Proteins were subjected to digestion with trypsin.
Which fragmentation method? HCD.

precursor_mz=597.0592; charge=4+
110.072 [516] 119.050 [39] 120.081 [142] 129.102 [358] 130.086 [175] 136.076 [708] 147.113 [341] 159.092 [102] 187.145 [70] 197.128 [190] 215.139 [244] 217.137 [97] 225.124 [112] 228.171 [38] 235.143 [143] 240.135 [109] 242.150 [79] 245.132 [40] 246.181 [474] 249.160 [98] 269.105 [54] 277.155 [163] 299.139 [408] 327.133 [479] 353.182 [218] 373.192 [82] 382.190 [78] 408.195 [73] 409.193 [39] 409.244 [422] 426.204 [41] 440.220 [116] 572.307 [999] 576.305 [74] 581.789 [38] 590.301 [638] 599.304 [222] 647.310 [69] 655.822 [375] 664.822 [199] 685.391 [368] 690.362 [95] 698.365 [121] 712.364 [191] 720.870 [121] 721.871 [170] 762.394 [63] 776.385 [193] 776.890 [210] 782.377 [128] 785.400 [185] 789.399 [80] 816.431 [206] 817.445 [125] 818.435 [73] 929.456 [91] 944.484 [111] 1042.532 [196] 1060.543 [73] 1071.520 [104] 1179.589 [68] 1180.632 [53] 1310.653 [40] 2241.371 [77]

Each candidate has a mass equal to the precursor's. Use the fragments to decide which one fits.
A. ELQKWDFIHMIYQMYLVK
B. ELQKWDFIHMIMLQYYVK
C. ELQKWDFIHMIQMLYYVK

Option C.

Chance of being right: 99%
Peak annotations: 147.11 (y1), 246.18 (y2), 409.24 (y3), 572.31 (y4), 685.39 (y5), 816.43 (y6), 944.48 (y7), 1060.54 (b8), 599.30 (b9^2), 664.82 (b10^2), 785.40 (b12^2), 129.10 (y1-H2O), 130.09 (y1-NH3), 228.17 (y2-H2O), 225.12 (b2-H2O), 353.18 (b3-H2O), 782.38 (b6-H2O), 929.46 (b7-H2O), 1042.53 (b8-H2O), 1179.59 (b9-H2O), 590.30 (b9-H2O^2), 655.82 (b10-H2O^2), 712.36 (b11-H2O^2), 776.39 (b12-H2O^2), 776.89 (b12-NH3^2), 215.14 (a2), 217.14 (int(MI-CO)), 242.15 (int(LQ)), 245.13 (int(MI)), 249.16 (int(LY-CO)), 269.11 (int(HM)), 277.16 (int(LY)), 299.14 (int(YY-CO)), 327.13 (int(YY)), 373.19 (int(MIQ)), 382.19 (int(IHM)), 408.20 (int(MLY)), 426.20 (int(YYV)), 440.22 (int(LYY)), 110.07 (imm(H)), 120.08 (imm(F)), 136.08 (imm(Y)), 159.09 (imm(W))